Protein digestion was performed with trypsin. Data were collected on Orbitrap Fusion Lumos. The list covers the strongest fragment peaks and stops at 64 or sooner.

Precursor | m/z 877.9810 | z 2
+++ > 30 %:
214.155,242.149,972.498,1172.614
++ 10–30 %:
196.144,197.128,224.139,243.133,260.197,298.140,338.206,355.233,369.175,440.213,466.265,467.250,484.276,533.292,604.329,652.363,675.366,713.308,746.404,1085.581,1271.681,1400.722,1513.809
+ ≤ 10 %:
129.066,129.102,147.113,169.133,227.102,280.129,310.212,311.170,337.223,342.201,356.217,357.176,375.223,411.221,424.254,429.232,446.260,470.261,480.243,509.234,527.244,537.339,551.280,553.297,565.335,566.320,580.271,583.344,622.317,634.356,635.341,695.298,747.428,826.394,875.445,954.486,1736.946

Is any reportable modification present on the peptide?
Modifications to report: none.

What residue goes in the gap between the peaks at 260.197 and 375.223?
The residue mass of aspartate (D) is 115.027, which matches the gap of 115.026.

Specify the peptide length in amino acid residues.
It contains 17 residues.

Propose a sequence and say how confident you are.
QIIEVSLPEAAASADLK
Confidence in the match: 99%

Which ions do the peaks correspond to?
129.102 y1-H2O+ | 147.113 y1+ | 214.155 a2+ | 224.139 b2-H2O+ | 227.102 int(PE) | 242.149 b2+ | 243.133 int(IE) | 260.197 y2+ | 280.129 int(PEA-H2O) | 298.140 int(PEA) | 337.223 b3-H2O+ | 338.206 b3-NH3+ | 342.201 int(IEV) | 355.233 b3+ | 356.217 int(IIE) | 369.175 int(PEAA) | 375.223 y3+ | 411.221 int(LPEA) | 429.232 y4-NH3+ | 440.213 int(PEAAA) | 446.260 y4+ | 466.265 b4-H2O+ | 467.250 b4-NH3+ | 484.276 b4+ | 527.244 int(PEAAAS) | 533.292 y5+ | 565.335 b5-H2O+ | 566.320 b5-NH3+ | 583.344 b5+ | 604.329 y6+ | 652.363 b6-H2O+ | 675.366 y7+ | 746.404 y8+ | 875.445 y9+ | 954.486 y10-H2O+ | 972.498 y10+ | 1085.581 y11+ | 1172.614 y12+ | 1271.681 y13+ | 1400.722 y14+ | 1513.809 y15+

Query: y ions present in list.
y1, y2, y3, y4, y5, y6, y7, y8, y9, y10, y11, y12, y13, y14 and y15.

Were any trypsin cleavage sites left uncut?
None present.

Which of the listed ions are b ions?
b2, b3, b4 and b5.